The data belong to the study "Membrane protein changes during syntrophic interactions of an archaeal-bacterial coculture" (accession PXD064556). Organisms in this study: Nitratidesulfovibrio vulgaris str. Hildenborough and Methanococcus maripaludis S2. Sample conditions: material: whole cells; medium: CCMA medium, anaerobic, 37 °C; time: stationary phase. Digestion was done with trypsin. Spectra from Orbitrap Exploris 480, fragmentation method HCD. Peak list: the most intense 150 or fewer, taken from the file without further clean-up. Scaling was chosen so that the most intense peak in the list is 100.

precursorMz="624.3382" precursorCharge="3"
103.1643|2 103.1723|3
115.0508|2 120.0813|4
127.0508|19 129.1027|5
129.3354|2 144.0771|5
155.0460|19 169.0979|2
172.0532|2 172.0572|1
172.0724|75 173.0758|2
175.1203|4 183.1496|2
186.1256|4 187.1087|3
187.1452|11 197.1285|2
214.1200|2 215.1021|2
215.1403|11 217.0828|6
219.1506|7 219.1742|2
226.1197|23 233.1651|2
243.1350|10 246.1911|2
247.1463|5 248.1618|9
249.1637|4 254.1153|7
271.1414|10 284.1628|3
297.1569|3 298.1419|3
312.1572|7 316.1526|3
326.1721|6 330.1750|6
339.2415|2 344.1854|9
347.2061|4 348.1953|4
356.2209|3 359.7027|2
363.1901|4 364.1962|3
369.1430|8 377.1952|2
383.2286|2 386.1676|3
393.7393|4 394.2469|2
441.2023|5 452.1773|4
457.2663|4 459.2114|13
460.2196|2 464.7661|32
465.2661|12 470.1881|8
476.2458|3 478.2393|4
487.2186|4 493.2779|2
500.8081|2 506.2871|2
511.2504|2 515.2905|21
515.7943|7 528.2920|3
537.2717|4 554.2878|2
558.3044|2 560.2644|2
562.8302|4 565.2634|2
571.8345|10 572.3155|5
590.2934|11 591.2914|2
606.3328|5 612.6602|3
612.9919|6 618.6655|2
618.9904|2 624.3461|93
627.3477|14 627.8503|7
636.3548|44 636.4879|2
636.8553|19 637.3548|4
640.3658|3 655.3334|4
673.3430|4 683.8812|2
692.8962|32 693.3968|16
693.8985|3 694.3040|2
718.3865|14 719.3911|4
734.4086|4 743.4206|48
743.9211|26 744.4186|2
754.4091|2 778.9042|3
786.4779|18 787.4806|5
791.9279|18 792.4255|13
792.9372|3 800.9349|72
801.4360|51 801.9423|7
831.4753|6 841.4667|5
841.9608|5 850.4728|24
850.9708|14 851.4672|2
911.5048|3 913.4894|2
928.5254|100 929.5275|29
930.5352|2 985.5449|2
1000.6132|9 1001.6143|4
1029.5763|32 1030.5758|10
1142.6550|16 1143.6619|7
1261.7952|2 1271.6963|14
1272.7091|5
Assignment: GNVDTIELTPIKNEATR
Est. probability: 99%
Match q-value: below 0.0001 | Source protein: Oligopeptide/dipeptide ABC transporter, periplasmic oligopeptide/dipeptide-binding protein (DVU_0169, Q72FP4) | Protein positions: 220-236 | Stretches of unproven order: G1-N2, A15-T16
Assigned peaks:
a2: 144.0771
b2-17: 155.0460
b2: 172.0724
b2+i: 173.0758
y1: 175.1203
int NV-28: 186.1256
int VD-28: 187.1087
int TI-28: 187.1452
int TI-18: 197.1285
int NV: 214.1200
int VD: 215.1021
int TI: 215.1403
int DT: 217.0828
int IE: 243.1350
b3-17: 254.1153
b3: 271.1414
int VDT-18: 298.1419
int VDT: 316.1526
int TIE-18: 326.1721
y3-17: 330.1750
int PIK: 339.2415
int TIE: 344.1854
y3: 347.2061
int IEL: 356.2209
y6(2+): 359.7027
b4-17: 369.1430
b4: 386.1676
int TIEL: 457.2663
int DTIE: 459.2114
y8(2+): 464.7661
y8(2+)+i: 465.2661
b5-17: 470.1881
y4: 476.2458
b5: 487.2186
y9-18(2+): 506.2871
y9(2+): 515.2905
y9(2+)+i: 515.7943
y10-18(2+): 562.8302
y10(2+): 571.8345
y5: 590.2934
y5+i: 591.2914
prec-17(3+): 618.6655
y11-18(2+): 627.3477
y11-18(2+)+i: 627.8503
y11(2+): 636.3548
y11(2+)+i: 636.8553
y11(2+)+2i: 637.3548
y12(2+): 692.8962
y12(2+)+i: 693.3968
y12(2+)+2i: 693.8985
y6: 718.3865
y6+i: 719.3911
y13-18(2+): 734.4086
y13(2+): 743.4206
y13(2+)+i: 743.9211
y13(2+)+2i: 744.4186
y14-18(2+): 791.9279
y14-18(2+)+i: 792.4255
y14(2+): 800.9349
y14(2+)+i: 801.4360
y14(2+)+2i: 801.9423
y7: 831.4753
y15-18(2+): 841.4667
y15-18(2+)+i: 841.9608
y15(2+): 850.4728
y15(2+)+i: 850.9708
y15(2+)+2i: 851.4672
y8-17: 911.5048
y8: 928.5254
y8+i: 929.5275
y8+2i: 930.5352
y9: 1029.5763
y9+i: 1030.5758
y10: 1142.6550
y10+i: 1143.6619
y11: 1271.6963
y11+i: 1272.7091